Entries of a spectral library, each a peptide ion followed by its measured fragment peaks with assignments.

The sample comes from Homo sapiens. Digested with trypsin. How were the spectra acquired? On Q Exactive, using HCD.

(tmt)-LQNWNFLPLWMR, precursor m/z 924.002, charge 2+
120.0809 25 [imm F] / 132.0808 3 / 136.0758 4 / 150.9499 3 / 158.0921 4 [y1-NH3]
159.0862 3 / 159.0913 30 [imm W] / 169.1338 3 / 175.1190 34 [y1] / 183.1491 8 [internal-LP-CO]
186.1533 4 / 188.1592 5 / 211.1440 16 [internal-LP] / 211.1975 3 / 212.1028 5
213.9939 3 / 215.1383 3 / 230.1700 100 [cleaved tag] / 232.9417 3 / 260.5506 4
289.1331 9 [y2-NH3] / 290.1325 5 / 302.9102 4 / 306.1600 7 [y2] / 315.2590 46 [a1]
343.2540 39 [b1] / 376.2750 8 / 390.1078 5 / 397.2231 15 [internal-PLW] / 422.2313 4
441.4344 5 / 443.3193 4 [a2] / 471.3139 28 [b2] / 475.2120 17 [y3-NH3] / 492.2413 6 [y3]
516.7762 32 / 526.2032 8 / 557.3598 9 [a3] / 563.3381 9 / 585.3555 38 [b3]
644.2119 4 / 685.3486 19 [y5-NH3] / 689.6395 5 / 702.3737 38 [y5] / 743.4395 10 [a4]
771.4349 14 [b4] / 815.4572 18 [y6] / 847.4778 7 / 868.4471 6 [b5-NH3] / 885.4769 42 [b5]
915.4968 8 [precursor-NH3(2+)] / 946.5483 6 / 994.5021 56 / 1004.5532 16 [a6] / 1028.5436 6
1032.5491 49 [b6] / 1059.5516 7 [y8-NH3] / 1076.5696 23 [y8] / 1107.5881 22 / 1128.6024 5 [b7-NH3]
1145.6271 35 [b7] / 1262.6515 21 [y9] / 1266.2189 5 / 1303.2990 5 / 1376.6904 19 [y10]
1487.7394 15 / 1504.7490 22 [y11] / 1552.9110 6 / 1617.8395 7 / 1673.8711 6
1688.8705 47 / 1691.8832 30
Match probability: 0.99

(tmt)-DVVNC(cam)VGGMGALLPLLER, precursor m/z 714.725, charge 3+
132.0767 9 / 133.0430 22 [imm C(cam)] / 158.0923 5 [y1-NH3] / 161.0741 2 [internal-GM-CO] / 175.1189 41 [y1]
183.1492 12 [internal-LP-CO] / 184.0716 11 / 189.0690 9 [internal-GM] / 199.1808 4 / 211.1441 30 [internal-LP]
214.1185 3 [internal-VN] / 215.1392 2 [internal-LE-CO] / 226.1184 5 / 227.1135 2 / 230.1702 19 [cleaved tag]
232.1112 4 [internal-C(cam)V-CO] / 242.1499 11 [internal-GAL] / 243.1337 5 [internal-LE] / 246.0903 7 [internal-GGM] / 259.1438 62
260.1060 10 [internal-C(cam)V] / 269.1242 3 / 272.1696 15 / 275.0801 3 [internal-NC(cam)] / 287.1386 77 [y2-NH3]
287.1550 2 / 298.1508 5 / 303.1120 5 [internal-GGMG] / 304.1616 8 [y2] / 317.1283 3 [internal-C(cam)VG]
324.2279 18 [internal-LLP] / 329.1916 16 / 337.7048 25 / 345.1967 35 [b1] / 356.1969 9
363.7021 35 / 374.1490 3 [internal-VNC(cam)] / 376.2752 36 / 384.1913 20 / 390.7260 7
400.2181 11 [y3-NH3] / 409.2068 48 / 409.3165 2 / 413.2375 17 / 416.2698 17 [a2]
417.2451 9 [y3] / 436.2307 12 / 442.2120 2 / 444.2650 74 [b2] / 444.7438 2
453.2704 12 [internal-PLLE] / 458.7423 14 / 478.7373 3 / 487.2544 16 / 489.3592 19
513.3035 2 [y4-NH3] / 515.3395 7 [a3] / 515.7614 13 / 530.3285 6 [y4] / 543.3338 83 [b3]
566.3541 2 / 567.3499 3 / 571.8163 6 / 600.3911 6 / 609.3723 2 [y5-H2O]
609.7913 3 / 610.3552 22 [y5-NH3] / 617.4180 17 / 627.3823 100 [y5] / 657.3768 77 [b4]
674.4028 7 / 723.4403 7 [y6-NH3] / 726.3977 56 / 728.4518 5 / 740.4661 45 [y6]
746.4599 19 / 789.4122 29 [a5] / 800.3875 2 [b5-NH3] / 816.4051 5 / 817.4070 80 [b5]
825.4653 6 / 853.5505 50 [y7] / 861.4865 11 / 888.4757 2 [a6] / 916.4762 22 [b6]
924.5845 17 [y8] / 948.5200 11 / 958.5004 2 / 973.4973 16 [b7] / 981.6076 72 [y9]
1002.5204 5 [a8] / 1027.5596 8 / 1030.5178 46 [b8] / 1045.5714 82 / 1112.6531 8 [y10]
1169.6683 12 [y11] / 1218.5826 7 [b10] / 1226.6923 49 [y12] / 1289.6185 4 [b11] / 1325.7631 5 [y13]
Match probability: 0.99

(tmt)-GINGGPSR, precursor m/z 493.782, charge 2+
120.0811 2 / 121.8857 3 / 125.3498 2 / 131.5184 2 / 149.0164 2
157.0972 3 [internal-PS-CO] / 158.0923 20 [y1-NH3] / 175.1189 44 [y1] / 184.5467 3 / 185.0919 8 [internal-PS]
187.9162 3 / 188.1589 3 / 200.1751 3 / 216.8719 3 / 229.5171 3
230.1700 42 [cleaved tag] / 245.1243 5 [y2-NH3] / 248.1800 4 / 257.6625 8 / 259.1964 7 [a1]
263.6616 4 / 268.9057 4 / 286.1738 22 / 287.1917 22 [b1] / 315.6844 4
342.1769 29 [y3-NH3] / 359.5283 4 / 361.0273 4 / 372.2810 16 [a2] / 372.8838 4
376.2766 7 / 399.1985 6 [y4-NH3] / 400.2756 19 [b2] / 416.2245 6 [y4] / 417.3022 6
429.2735 5 / 455.2689 4 / 472.9446 8 / 473.2464 8 [y5] / 483.5170 4
484.7748 7 [precursor-H2O(2+)] / 514.3195 22 [b3] / 546.5543 4 / 570.2622 9 [y6-NH3] / 571.3397 21 [b4]
587.2891 19 [y6] / 600.3670 22 [a5] / 611.3362 15 [b5-NH3] / 628.3615 100 [b5] / 700.3787 5 [y7]
757.3978 14 / 784.4590 6 / 811.4070 5 / 814.4164 7 / 828.4326 38
829.4297 46 / 831.4424 45 / 832.4413 94
Match probability: 0.99

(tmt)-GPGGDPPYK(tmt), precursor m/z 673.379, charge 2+
136.0754 3 [imm Y] / 138.0548 2 / 158.0924 1 / 166.0608 1 / 169.0968 1
173.1494 3 / 175.1188 6 / 175.1564 2 / 176.1595 3 / 186.1525 2
187.0715 1 / 188.1596 7 / 207.1240 2 / 212.1030 1 [internal-PGG] / 229.1661 1
230.1700 79 [cleaved tag] / 235.1186 8 / 248.1802 8 / 259.1960 4 [a1] / 287.1914 13 [b1]
301.2436 6 / 313.2437 1 / 327.1296 6 [internal-PGGD] / 329.2383 7 / 331.2179 1
343.2536 5 / 345.1962 1 / 359.2134 1 / 364.1612 2 / 367.2260 1 [y4(2+)]
375.2730 1 / 376.1866 2 / 376.2756 28 [y1] / 390.2006 2 / 397.1711 1
400.2761 9 / 430.2861 4 / 441.2655 2 [b3] / 444.3067 1 / 447.3121 5
458.2785 3 / 482.2578 1 / 487.2484 1 / 498.2863 5 [b4] / 499.3448 7
504.3350 2 / 530.3513 1 / 536.3044 1 / 539.3375 6 [y2] / 541.3280 9
545.3143 5 / 551.9506 2 / 557.3489 2 / 558.3453 5 / 575.3174 5
575.3655 2 / 576.3148 8 / 610.3745 3 / 612.3108 1 / 612.4257 3
613.3137 96 [b5] / 621.2677 2 / 636.3910 18 [y3] / 641.3671 2 / 641.8952 4
656.3843 1 / 686.3975 1 / 689.4124 2 / 692.3062 2 / 693.3683 1
697.4073 5 / 699.4639 1 / 700.4089 2 / 710.3680 1 [b6] / 715.4272 4
729.3572 2 / 732.4437 1 / 733.4439 100 [y4] / 815.4310 1 / 816.3632 2
826.4490 4 / 827.4325 2 / 844.4608 3 / 878.3677 10 / 891.9476 1
919.5056 2 / 930.0200 5 / 931.0243 7 / 931.5257 9 / 958.5745 1
988.4666 1 / 1010.4202 1 / 1059.5663 1 [y8] / 1093.4465 1 / 1187.6218 7
1188.6185 8 / 1202.2104 1 / 1211.5532 1 / 1218.8960 1 / 1291.7449 1
Match probability: 0.99

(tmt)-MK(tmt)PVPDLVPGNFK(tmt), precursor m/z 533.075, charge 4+
120.0809 3 [imm F] / 155.0815 5 [internal-PG] / 159.0914 1 / 169.1333 1 / 175.1188 4
188.1595 1 / 213.0871 3 [internal-PD] / 225.0429 2 / 230.1701 17 [cleaved tag] / 239.0945 3
248.1806 3 / 269.1241 6 [internal-PGN] / 299.0616 1 / 313.2436 1 / 315.2588 1
326.1706 1 [internal-PDL] / 343.2541 1 / 345.7400 3 / 359.7376 7 [b2(2+)] / 361.2098 3 [b1]
375.2737 1 / 376.2754 16 [y1] / 387.7201 4 [y5-NH3(2+)] / 388.1852 1 / 388.6868 1
396.2339 7 [y5(2+)] / 440.7091 2 / 443.8008 13 / 457.2953 2 / 457.7982 21 [b4(2+)]
471.3137 1 / 506.2299 1 / 514.8384 2 / 523.3445 8 [y2] / 527.8467 3
558.3447 3 / 561.3395 1 / 563.3372 8 / 563.8379 100 [b6(2+)] / 606.3824 4
619.8794 1 / 620.3808 13 [b7(2+)] / 637.3866 8 [y3] / 669.9146 2 [b8(2+)] / 677.3810 4 [y4-NH3]
694.4086 15 [y4] / 705.3762 1 / 718.4700 3 [b2] / 723.3544 2 / 744.4245 2
766.4666 1 / 774.4340 1 [y5-NH3] / 791.4612 14 [y5] / 886.5916 2 [a4] / 907.4786 1
908.4777 4 / 910.4883 1 / 914.5894 3 [b4] / 969.5392 5 / 972.5548 2
1126.6659 2 [b6]
Match probability: 0.99

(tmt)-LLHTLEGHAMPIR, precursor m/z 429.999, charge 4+
121.6867 3 / 125.7445 3 / 131.4975 4 / 158.0918 4 [y1-NH3] / 158.4086 5
167.0923 26 [internal-GH-CO] / 169.8483 4 / 175.1186 71 [y1] / 179.4168 4 / 183.1488 11 [internal-PI-CO]
187.1438 32 [internal-TL-CO] / 193.1310 8 [y3(2+)] / 195.0876 8 [internal-GH] / 197.1278 5 [internal-TL-H2O] / 203.3757 4
208.1001 6 / 211.1430 6 [internal-PI] / 215.1388 6 [internal-TL] / 230.1697 39 [cleaved tag] / 256.2821 7
264.9757 5 / 283.2034 8 / 284.3661 5 / 297.2015 9 [b3(2+)] / 315.2594 31 [a1]
324.7226 9 / 325.7120 12 / 333.7291 8 / 338.7214 23 [b4-H2O(2+)] / 343.2532 86 [b1]
347.7258 23 [b4(2+)] / 362.2198 61 / 362.6993 12 [y6(2+)] / 368.2259 39 [y3-NH3] / 376.2751 14
381.1151 7 / 381.2646 52 / 385.2553 100 [y3] / 391.2107 7 [y7(2+)] / 428.3425 9 [a2]
456.3371 84 [b2] / 480.4612 6 / 488.2934 31 [b7-H2O(2+)] / 516.2965 39 [y4] / 551.8320 12
565.4006 6 [a3] / 587.3319 38 [y5] / 593.3958 13 [b3] / 624.8334 7 / 750.3451 7
832.1893 7 / 910.4504 10 [y8] / 1081.8463 8 / 1398.5603 9
Match probability: 0.99